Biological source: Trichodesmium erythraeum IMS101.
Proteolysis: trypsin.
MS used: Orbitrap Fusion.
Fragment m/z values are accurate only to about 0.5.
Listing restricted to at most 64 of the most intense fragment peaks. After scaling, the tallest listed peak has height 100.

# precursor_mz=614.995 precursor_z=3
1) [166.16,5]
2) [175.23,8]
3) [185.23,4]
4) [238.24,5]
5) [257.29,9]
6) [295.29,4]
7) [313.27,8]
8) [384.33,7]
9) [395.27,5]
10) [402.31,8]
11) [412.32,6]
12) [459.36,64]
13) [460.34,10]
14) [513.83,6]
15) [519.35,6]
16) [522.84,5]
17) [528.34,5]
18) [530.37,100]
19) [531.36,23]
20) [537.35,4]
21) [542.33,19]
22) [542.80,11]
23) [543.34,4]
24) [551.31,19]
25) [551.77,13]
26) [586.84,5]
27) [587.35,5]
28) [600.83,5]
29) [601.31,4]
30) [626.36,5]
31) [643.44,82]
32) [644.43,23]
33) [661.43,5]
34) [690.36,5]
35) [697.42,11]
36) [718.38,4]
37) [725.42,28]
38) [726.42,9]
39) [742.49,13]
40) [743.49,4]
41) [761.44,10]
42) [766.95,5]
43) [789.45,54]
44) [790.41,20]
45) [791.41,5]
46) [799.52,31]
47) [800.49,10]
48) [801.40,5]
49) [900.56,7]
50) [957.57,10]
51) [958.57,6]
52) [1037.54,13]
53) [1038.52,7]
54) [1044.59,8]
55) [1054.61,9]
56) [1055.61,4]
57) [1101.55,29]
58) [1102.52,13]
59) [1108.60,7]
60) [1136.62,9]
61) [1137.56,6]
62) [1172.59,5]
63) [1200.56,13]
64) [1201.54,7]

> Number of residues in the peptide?
Number of residues: 19.

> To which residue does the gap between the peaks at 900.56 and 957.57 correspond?
The spacing comes out at 57.01. That corresponds to glycine (G), residue mass 57.02.

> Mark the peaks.
175.23: y1+ +R
402.31: y4+ +GAV
459.36: y5+ +G
530.37: y6+ +A
643.44: y7+ +I
742.49: y8+ +V
799.52: y9+ +G
900.56: y10+ +T
957.57: y11+ +G
1054.61: y12+ +P
718.38: b6+
789.45: b7+ +A
395.27: b7++
1044.59: b10+ +PGT
522.84: b10++
1101.55: b11+ +G
551.31: b11++
1200.56: b12+ +V
600.83: b12++
257.29: y2-NH3+
384.33: y4-H2O+
626.36: y7-NH3+
1108.60: y13-NH3+
513.83: b10-H2O++
542.33: b11-H2O++
690.36: a6+
761.44: a7+
725.42: y16++ or y8-NH3+
460.34: y5+ isotope
531.36: y6+ isotope
644.43: y7+ isotope
743.49: y8+ isotope
790.41: b7+ isotope
800.49: y9+ isotope
958.57: y11+ isotope
1055.61: y12+ isotope
1102.52: b11+ isotope
1201.54: b12+ isotope

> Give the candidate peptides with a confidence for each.
VM(ox)M(ox)RPAAPGTGVIAGGAVR (prob. 99%)